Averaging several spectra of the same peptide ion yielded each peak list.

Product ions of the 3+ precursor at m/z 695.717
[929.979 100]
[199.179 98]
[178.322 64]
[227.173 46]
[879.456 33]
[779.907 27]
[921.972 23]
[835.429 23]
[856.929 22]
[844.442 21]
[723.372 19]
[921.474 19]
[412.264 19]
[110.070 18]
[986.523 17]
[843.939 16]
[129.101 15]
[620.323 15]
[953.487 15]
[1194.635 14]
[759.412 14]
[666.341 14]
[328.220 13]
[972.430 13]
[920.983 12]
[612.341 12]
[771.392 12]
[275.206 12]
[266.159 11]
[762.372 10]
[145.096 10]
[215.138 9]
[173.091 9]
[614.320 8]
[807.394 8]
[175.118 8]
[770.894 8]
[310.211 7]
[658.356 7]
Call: LLTAQINHLQGHFAEHKK
Match confidence: confident
Modifications: none
Cleavages seen: 13 of 17
Source protein: Small ribosomal subunit protein uS15 (rpsO, P0ADZ4)
Residues: 31-48
Residues the ladder does not order: L9-Q10, G11-H12, A14-E15
Identified fragments: 275.206 -> y2+, 412.264 -> y3+, 612.341 -> y5+, 759.412 -> y6+, 953.487 -> y8+, 1194.635 -> y10+, 666.341 -> y11++, 723.372 -> y12++, 779.907 -> y13++, 843.939 -> y14++, 879.456 -> y15++, 929.979 -> y16++, 620.323 -> y16+++, 986.523 -> y17++, 227.173 -> b2+, 328.220 -> b3+, 129.101 -> y1-H2O+, 771.392 -> y13-NH3++, 835.429 -> y14-NH3++, 920.983 -> y16-H2O++, 921.474 -> y16-NH3++, 310.211 -> b3-H2O+, 199.179 -> a2+, 145.096 -> int(TA-CO), 173.091 -> int(TA), 215.138 -> int(LT), 266.159 -> int(HK), 110.070 -> H immonium, 844.442 -> y14++ iso1, 921.972 -> y16-NH3++ iso1

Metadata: The sample under study is from Escherichia coli. Dissociation method: HCD.